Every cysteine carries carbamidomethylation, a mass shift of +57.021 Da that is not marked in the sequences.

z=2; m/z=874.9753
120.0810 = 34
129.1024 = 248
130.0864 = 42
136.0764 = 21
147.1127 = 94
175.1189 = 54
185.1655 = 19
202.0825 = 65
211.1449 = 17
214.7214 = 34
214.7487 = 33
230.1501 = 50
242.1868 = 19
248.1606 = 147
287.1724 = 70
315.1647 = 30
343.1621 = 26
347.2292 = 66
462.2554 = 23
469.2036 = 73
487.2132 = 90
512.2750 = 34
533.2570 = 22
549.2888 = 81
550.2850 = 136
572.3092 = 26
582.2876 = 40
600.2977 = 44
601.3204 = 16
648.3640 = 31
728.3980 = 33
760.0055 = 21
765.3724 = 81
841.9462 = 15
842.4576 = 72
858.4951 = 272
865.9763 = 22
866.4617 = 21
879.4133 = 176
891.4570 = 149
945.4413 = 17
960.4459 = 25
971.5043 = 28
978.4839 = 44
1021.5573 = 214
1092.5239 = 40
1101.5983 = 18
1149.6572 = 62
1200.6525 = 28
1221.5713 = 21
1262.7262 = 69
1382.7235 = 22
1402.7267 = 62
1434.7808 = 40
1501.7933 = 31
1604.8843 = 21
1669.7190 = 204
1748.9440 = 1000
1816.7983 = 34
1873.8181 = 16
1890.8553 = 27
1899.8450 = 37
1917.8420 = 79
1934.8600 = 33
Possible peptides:
* SGGLGDLKYPLVSDVTK, firm, 99%
Modifications: none | Formula: C78H129N19O26 | Matched intensity: 71% | Bonds covered: 13 of 16 | Protein: 2-Cys peroxiredoxin BAS1, chloroplastic (LOC100842398, I1IXL1) | Location: 155-171 | Order not fixed by the main ion series: S1-G2, G5-D6, P10-L11
Peaks accounted for:
120.0810 = 34 (?)
129.1024 = 248 (y1-H2O)
130.0864 = 42 (y1-NH3)
136.0764 = 21 (imm(Y))
147.1127 = 94 (y1)
175.1189 = 54 (?)
185.1655 = 19 (?)
202.0825 = 65 (b3)
211.1449 = 17 (PL internal)
214.7214 = 34 (?)
214.7487 = 33 (?)
230.1501 = 50 (y2-H2O)
242.1868 = 19 (LK internal)
248.1606 = 147 (y2)
287.1724 = 70 (a4)
315.1647 = 30 (b4)
343.1621 = 26 (GLGD internal)
347.2292 = 66 (y3)
462.2554 = 23 (y4)
469.2036 = 73 (b6-H2O)
487.2132 = 90 (b6)
512.2750 = 34 (PLVSD internal)
533.2570 = 22 (?)
549.2888 = 81 (y5)
550.2850 = 136 (?)
572.3092 = 26 (?)
582.2876 = 40 (b7-H2O)
600.2977 = 44 (b7)
601.3204 = 16 (?)
648.3640 = 31 (y6)
728.3980 = 33 (b8)
760.0055 = 21 (?)
765.3724 = 81 (?)
841.9462 = 15 (?)
842.4576 = 72 (?)
858.4951 = 272 (y8)
865.9763 = 22 (precursor-H2O++)
866.4617 = 21 (precursor-NH3++)
879.4133 = 176 (?)
891.4570 = 149 (b9)
945.4413 = 17 (?)
960.4459 = 25 (?)
971.5043 = 28 (?)
978.4839 = 44 (?)
1021.5573 = 214 (y9)
1092.5239 = 40 (?)
1101.5983 = 18 (b11)
1149.6572 = 62 (y10)
1200.6525 = 28 (b12)
1221.5713 = 21 (?)
1262.7262 = 69 (y11)
1382.7235 = 22 (?)
1402.7267 = 62 (b14)
1434.7808 = 40 (y13)
1501.7933 = 31 (b15)
1604.8843 = 21 (y15)
1669.7190 = 204 (?)
1748.9440 = 1000 (precursor)
1816.7983 = 34 (?)
1873.8181 = 16 (?)
1890.8553 = 27 (?)
1899.8450 = 37 (?)
1917.8420 = 79 (?)
1934.8600 = 33 (?)

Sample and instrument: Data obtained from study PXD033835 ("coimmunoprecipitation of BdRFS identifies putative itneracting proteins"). The biological material was derived from Brachypodium distachyon. Sample conditions: material: leaf; health: healthy; extract: co-immunoprecipitation eluate, in-gel trypsin digest. The sample was digested using trypsin. Acquisition instrument: Q Exactive HF. Peaks come from MaxQuant's processed lists, in which most multiply charged fragments are given as 1+.